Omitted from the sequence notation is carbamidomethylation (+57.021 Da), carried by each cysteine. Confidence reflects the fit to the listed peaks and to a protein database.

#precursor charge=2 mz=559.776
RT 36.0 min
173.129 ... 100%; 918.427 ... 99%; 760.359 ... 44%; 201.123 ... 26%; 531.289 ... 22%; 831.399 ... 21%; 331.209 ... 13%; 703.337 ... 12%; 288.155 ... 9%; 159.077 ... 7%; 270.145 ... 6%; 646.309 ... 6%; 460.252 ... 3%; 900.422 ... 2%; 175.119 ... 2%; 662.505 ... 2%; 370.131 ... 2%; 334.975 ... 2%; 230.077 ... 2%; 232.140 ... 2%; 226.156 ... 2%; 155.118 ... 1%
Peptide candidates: {"TVSAGGDAEVGR": 0.99}
Mods: none | Elemental formula: C44H75N15O19 | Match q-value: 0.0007 | Specificity: one end was not made by the enzyme | Residues the ladder does not order: T1-V2, G6-D7
Peak assignments: 173.129 [a2], 918.427 [y10], 760.359 [y8], 201.123 [b2], 531.289 [y5], 831.399 [y9], 331.209 [y3], 703.337 [y7], 288.155 [b3], 159.077 [internal-SA], 270.145 [b3-H2O], 460.252 [y4], 900.422 [y10-H2O], 175.119 [y1], 230.077 [internal-GGD], 232.140 [y2]

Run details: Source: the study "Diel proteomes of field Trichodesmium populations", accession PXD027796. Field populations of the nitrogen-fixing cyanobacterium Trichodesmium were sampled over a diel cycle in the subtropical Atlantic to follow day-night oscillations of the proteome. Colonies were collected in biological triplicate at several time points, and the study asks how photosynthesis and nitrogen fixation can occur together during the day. Recorded for this sample: organism: Trichodesmium; material: colonies of mixed morphology; setting: open ocean surface, subtropical Atlantic; extract: SDS protein extract, tryptic digest. The protein sample was treated with trypsin for digestion. Acquisition was done on Q Exactive HF.